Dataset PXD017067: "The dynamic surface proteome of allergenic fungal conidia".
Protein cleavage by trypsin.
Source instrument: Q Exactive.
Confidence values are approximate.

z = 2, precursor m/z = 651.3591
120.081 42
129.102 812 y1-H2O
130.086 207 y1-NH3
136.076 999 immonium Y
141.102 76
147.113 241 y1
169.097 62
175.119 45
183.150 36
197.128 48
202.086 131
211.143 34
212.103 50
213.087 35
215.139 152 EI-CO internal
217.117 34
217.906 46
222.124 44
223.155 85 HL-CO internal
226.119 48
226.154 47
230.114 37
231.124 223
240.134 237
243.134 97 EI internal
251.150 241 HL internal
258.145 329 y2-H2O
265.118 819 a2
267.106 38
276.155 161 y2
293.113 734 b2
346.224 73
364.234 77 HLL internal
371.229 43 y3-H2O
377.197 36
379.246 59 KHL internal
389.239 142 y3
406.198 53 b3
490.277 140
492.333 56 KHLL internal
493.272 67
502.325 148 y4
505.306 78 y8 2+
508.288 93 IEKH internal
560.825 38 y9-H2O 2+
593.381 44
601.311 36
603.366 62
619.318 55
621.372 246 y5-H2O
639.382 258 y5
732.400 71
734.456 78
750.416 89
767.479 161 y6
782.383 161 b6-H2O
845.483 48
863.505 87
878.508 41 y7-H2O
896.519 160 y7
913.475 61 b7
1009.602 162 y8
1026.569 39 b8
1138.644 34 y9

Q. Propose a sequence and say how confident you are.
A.
- YEIEKHLLEK (prob. 0.99)

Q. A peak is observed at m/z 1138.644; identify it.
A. m/z 1138.644 = y9; the last 9 residues (EIEKHLLEK), charge 1+.

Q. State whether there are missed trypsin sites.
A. missed=1; after K5.